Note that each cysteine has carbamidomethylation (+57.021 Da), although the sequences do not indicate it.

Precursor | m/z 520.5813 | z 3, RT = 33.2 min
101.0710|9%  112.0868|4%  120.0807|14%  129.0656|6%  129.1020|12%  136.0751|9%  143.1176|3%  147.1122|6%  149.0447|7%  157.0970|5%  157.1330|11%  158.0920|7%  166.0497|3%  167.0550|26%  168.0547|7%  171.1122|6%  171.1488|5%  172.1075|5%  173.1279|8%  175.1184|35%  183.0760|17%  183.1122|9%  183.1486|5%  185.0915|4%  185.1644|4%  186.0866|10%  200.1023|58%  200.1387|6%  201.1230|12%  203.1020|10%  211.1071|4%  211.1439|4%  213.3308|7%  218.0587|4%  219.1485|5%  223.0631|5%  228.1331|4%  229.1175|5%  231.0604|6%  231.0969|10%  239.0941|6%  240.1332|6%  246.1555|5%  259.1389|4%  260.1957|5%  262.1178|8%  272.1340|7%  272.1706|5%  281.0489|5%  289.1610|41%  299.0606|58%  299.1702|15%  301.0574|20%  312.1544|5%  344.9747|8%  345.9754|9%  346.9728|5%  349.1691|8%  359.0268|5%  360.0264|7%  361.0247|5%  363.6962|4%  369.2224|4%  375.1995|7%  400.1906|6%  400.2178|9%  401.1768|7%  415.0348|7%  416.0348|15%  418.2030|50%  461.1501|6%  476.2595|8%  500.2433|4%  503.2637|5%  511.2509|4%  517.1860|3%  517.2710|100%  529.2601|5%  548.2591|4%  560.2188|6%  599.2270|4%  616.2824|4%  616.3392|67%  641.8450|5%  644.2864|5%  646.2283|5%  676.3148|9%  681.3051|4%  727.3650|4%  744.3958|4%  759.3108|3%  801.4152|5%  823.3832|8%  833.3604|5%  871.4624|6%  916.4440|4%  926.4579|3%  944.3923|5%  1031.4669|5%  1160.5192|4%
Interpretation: AQVTEDDGQVVENR, almost certain, 99%
Modified residues: none | Chemical formula: C62H102N20O27 | Precursor mass error: -0.2 ppm | Bond coverage: 12 of 13 | From protein: Protocadherin Fat 4 (FAT4, A0A2B4T2G2) | Observed mass: 1558.722 Da | Order taken from the database: A1-Q2
Peaks accounted for: 101.0710 = immonium Q; 112.0868 = immonium R-NH3; 158.0920 = y1-NH3; 172.1075 = a2; 173.1279 = internal VT-CO; 175.1184 = y1; 183.0760 = b2-NH3; 183.1122 = internal VT-H2O; 186.0866 = internal GQ; 200.1023 = b2; 200.1387 = internal QV-CO; 201.1230 = internal VT; 203.1020 = internal TE-CO; 211.1071 = internal VE-H2O; 228.1331 = internal QV; 229.1175 = internal VE; 231.0604 = internal DD; 231.0969 = internal TE; 259.1389 = y4(2+); 272.1340 = y2-NH3; 289.1610 = y2; 299.1702 = b3; 363.6962 = y6-H2O(2+); 400.1906 = y3-H2O; 400.2178 = b4; 401.1768 = y3-NH3; 418.2030 = y3; 461.1501 = internal TEDD; 500.2433 = y4-NH3; 511.2509 = b5-H2O; 517.2710 = y4; 529.2601 = b5; 616.3392 = y5; 644.2864 = b6; 727.3650 = y6-NH3; 744.3958 = y6; 759.3108 = b7; 801.4152 = y7; 916.4440 = y8; 944.3923 = b9; 1031.4669 = y9; 1160.5192 = y10

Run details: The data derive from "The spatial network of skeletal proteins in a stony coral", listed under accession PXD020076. Taxon: Stylophora pistillata. Sample details: material: skeleton (cleaned skeletal powder); treatment: BS3 cross-linking; extract: EDTA-insoluble skeletal organic matrix. The proteins had been digested by trypsin. What were the spectra measured on? Q Exactive HF.